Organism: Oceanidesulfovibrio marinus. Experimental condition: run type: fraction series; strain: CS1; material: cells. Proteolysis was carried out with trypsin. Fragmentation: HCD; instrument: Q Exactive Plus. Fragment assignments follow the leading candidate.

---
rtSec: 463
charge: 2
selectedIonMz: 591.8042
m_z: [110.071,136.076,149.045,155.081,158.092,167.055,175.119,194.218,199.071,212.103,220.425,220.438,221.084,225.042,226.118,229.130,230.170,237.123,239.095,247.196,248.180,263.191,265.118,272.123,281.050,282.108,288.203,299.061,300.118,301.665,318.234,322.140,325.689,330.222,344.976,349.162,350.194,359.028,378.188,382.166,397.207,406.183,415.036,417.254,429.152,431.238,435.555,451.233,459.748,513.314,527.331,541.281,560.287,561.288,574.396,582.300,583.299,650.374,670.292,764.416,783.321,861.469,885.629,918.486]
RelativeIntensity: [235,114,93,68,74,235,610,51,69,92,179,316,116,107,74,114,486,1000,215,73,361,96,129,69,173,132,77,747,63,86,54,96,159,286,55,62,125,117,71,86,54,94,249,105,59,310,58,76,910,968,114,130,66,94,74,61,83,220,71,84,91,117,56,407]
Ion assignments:
- 175.119: y1
- 288.203: y2
- 513.314: y4
- 650.374: y5
- 325.689: y5++
- 764.416: y6
- 861.469: y7
- 431.238: y7++
- 918.486: y8
- 459.748: y8++
- 541.281: y9++
- 265.118: b2
- 322.140: b3
- 670.292: b6
- 158.092: y1-NH3
- 451.233: y8-NH3++
- 237.123: a2
- 155.081: internal GP
- 212.103: internal PN
- 226.118: internal PQ
- 349.162: internal PNH
- 406.183: internal GPNH
- 110.071: imm H
- 136.076: imm Y
Potential peptides:
#1 TYGPNHPQIR | confident, 99%
Mods: none | Formula: C52H79N17O15 | Calculated monoisotopic mass: 1181.5942 Da | Explained intensity: 52% | Bond coverage: 8 of 9 | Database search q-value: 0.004 | Organism: Oceanidesulfovibrio marinus | Stretches of unproven order: P7-Q8